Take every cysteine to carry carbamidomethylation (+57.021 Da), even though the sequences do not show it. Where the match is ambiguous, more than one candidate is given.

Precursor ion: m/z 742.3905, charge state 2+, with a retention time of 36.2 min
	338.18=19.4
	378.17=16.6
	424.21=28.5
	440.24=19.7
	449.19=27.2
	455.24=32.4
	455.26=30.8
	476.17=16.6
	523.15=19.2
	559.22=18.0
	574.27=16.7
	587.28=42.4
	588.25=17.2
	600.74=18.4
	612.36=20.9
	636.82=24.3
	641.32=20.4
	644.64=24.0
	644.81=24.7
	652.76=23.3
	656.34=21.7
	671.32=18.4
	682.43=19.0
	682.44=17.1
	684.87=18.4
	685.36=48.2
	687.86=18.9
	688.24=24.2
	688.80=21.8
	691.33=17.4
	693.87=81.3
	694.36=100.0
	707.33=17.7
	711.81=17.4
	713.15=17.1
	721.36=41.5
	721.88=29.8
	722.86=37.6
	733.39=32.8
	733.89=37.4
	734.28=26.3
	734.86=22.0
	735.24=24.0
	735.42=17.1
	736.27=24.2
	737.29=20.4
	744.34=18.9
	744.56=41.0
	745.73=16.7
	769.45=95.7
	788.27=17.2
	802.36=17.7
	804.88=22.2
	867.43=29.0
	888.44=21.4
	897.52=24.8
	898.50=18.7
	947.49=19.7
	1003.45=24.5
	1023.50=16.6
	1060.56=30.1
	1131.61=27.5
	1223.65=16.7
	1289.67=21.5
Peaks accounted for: b5 424.21, y8-H2O²⁺ 440.24, y4-NH3 455.26, b6 587.28, y12-NH3²⁺ 636.82, y6 682.43, y13-H2O²⁺ 684.87, y13-NH3²⁺ 685.36, y13²⁺ 693.87, y13²⁺ iso1 694.36, prec-H2O²⁺ 733.39, prec-NH3²⁺ 733.89, y7 769.45, b8 802.36, y8 897.52, y9 1060.56, y10 1131.61, y12 1289.67
Possible identities:
#1 PPGTAYQSPLPLSR: 99%
Elemental formula: C67H106N18O20 | Calculated monoisotopic mass: 1482.7831 Da | Precursor mass error: -11.2 ppm | Explained intensity: 41% | Bonds covered: 7 of 13 | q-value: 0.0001 | Observed mass: 1482.766 Da | Termini: one end was not made by the enzyme | Order not shown by the fragments: G3-T4, P9-R14

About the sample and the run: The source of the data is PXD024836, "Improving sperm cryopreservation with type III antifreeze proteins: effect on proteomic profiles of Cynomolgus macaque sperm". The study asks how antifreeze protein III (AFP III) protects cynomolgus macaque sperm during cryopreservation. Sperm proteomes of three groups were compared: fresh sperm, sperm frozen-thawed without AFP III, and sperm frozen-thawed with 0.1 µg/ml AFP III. Experimental condition: organism: Macaca fascicularis; material: sperm. Proteins were cut into peptides with trypsin. Spectrometer: timsTOF Pro.